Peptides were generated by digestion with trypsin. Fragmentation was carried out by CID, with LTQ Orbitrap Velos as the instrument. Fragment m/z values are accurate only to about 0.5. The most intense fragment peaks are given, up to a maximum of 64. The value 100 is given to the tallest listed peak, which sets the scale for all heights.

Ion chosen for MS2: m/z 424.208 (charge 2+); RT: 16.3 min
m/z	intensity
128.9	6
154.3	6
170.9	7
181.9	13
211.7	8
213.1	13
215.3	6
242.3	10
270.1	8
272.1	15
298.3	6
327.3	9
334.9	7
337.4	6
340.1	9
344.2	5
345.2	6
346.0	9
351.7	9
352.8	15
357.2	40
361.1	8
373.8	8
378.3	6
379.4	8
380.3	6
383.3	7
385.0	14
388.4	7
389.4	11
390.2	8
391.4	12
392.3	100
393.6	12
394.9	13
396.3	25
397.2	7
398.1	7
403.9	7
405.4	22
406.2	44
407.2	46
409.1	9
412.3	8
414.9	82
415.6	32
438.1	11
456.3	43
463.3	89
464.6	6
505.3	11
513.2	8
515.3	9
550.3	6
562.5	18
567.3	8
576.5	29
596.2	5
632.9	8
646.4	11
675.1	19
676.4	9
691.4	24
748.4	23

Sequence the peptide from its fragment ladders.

At charge 2+, a precursor m/z of 424.208 gives a neutral mass of 846.401 Da.

y ladder from the C-terminus, baseline water + proton = 19.018:
y(n) 392.3: +373.3 = a stretch of undetermined residues
y(n) 463.3: +71.0 = A
y(n) 691.4: +228.1 = a gap that could be D + L/I, or E + V, or M + P, or N + N
y(n) 748.4: +57.0 = G
Intact peptide (MH+) less the final y ion: 99.0 = V

We read the b series from the N-terminus, starting from a proton (1.007):
b(n) 272.1: +271.1 = a gap that could be D + R
b(n) 456.3: +184.2 = a gap that could be A + L/I, or P + S
MH+ minus water minus the last b ion: 373.1 = a stretch of undetermined residues

Given the precursor mass, the b ion at 272.1 and the y ion at 691.4 break bonds that are 115.1 apart: D
Given the precursor mass, the b ion at 272.1 and the y ion at 463.3 break bonds that are 113.0 apart: L/I

From these steps alone: VGDLA<gap 373.3>. L is written for L/I.

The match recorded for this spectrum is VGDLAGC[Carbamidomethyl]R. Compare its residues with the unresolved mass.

GC[Carbamidomethyl]R weighs 373.153, for the gap of 373.3.
Total: 846.402 Da calculated, 846.401 Da from the precursor.

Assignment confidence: very high, 99%
Matched peaks: 272.1: b3; 392.3: y3; 414.9: precursor-H2O++; 456.3: b5; 463.3: y4; 691.4: y6; 748.4: y7